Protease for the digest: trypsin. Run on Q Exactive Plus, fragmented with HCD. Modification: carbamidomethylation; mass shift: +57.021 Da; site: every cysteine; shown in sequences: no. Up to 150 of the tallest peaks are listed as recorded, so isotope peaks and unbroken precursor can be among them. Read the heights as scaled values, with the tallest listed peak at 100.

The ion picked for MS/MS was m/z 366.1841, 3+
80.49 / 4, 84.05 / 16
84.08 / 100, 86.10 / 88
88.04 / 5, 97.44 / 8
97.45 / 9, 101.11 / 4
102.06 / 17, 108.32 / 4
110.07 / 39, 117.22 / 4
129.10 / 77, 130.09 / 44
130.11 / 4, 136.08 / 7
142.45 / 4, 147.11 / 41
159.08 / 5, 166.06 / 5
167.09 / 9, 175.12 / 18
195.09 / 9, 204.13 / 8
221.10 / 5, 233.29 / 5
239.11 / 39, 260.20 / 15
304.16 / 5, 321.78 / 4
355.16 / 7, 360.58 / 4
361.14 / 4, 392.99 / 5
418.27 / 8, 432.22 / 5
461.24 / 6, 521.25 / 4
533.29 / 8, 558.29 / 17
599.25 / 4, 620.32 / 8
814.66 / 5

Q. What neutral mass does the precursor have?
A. A neutral mass of 1095.530 Da follows from (m/z − 1.00728) × 3.

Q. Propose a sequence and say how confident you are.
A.
1. THTHSDSALK (confident)

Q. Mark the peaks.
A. imm(K-NH3) at 84.08 | imm(L/I) at 86.10 | y(1)-H2O at 129.10 | y(1)-NH3 at 130.09 | y(1) at 147.11 | imm(H) at 110.07 | b(2) at 239.11 | y(2) at 260.20 | y(5) at 533.29 | y(4) at 418.27 | y(6) at 620.32 | SA internal at 159.08 | imm(D) at 88.04 | b(2)-H2O at 221.10 | imm(K) at 101.11 | y(1)-H2O isotope at 130.11

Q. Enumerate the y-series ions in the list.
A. y1, y2, y4, y5 and y6.

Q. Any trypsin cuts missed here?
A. None were missed.

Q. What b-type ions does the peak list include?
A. b2.

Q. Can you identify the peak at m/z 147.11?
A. m/z 147.11: y(1), the last residue (K), charge 1+.